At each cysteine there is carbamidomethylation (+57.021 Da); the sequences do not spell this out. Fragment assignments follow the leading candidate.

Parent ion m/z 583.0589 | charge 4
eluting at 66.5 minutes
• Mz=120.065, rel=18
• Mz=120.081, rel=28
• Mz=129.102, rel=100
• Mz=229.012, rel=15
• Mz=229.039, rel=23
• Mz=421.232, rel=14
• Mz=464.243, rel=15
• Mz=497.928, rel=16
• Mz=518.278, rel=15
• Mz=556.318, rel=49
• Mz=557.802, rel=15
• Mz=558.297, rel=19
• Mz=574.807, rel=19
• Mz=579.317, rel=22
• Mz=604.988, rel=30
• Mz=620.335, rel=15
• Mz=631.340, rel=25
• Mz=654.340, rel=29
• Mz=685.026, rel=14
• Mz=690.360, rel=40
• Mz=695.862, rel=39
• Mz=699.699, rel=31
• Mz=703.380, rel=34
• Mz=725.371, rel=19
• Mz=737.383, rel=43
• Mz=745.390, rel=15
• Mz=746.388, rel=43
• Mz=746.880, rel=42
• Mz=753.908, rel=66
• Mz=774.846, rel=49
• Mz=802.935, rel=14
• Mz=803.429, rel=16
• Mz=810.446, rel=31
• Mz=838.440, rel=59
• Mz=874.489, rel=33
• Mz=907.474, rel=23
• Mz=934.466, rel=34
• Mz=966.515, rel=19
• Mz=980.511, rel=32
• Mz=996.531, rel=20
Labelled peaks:
120.07 → y1 +T
654.34 → y5
725.37 → y6 +A
631.34 → b10++
421.23 → b10+++
695.86 → b11++ +E
464.24 → b11+++
746.39 → b12++ +T
497.93 → b12+++
802.94 → b13++ +L
838.44 → b14++ +A
604.99 → b15+++ +H
980.51 → b16++ +F
699.70 → b17+++ +H
737.38 → b18+++ +L
558.30 → b9-NH3++
120.08 → F immonium
Ranked matches:
- RLAEQHRQIEETLAHFHLT | 99%
PTMs: none
Formula: C102H161N33O30
Backbone bonds with an ion: 9 of 18
Protein match: Hexokinase-1 (HK1, P19367)
Protein positions: 462-480
Protein's organism: Homo sapiens
Measured neutral mass: 2328.206 Da
Peptide ends: one end was not made by the enzyme
Order not shown by the fragments: R1-E10

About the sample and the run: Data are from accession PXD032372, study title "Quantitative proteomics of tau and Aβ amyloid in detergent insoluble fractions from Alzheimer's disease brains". The sample under study is from Homo sapiens. The proteins had been digested by Lys-N. Fragmentation by HCD; spectra measured on Orbitrap Eclipse.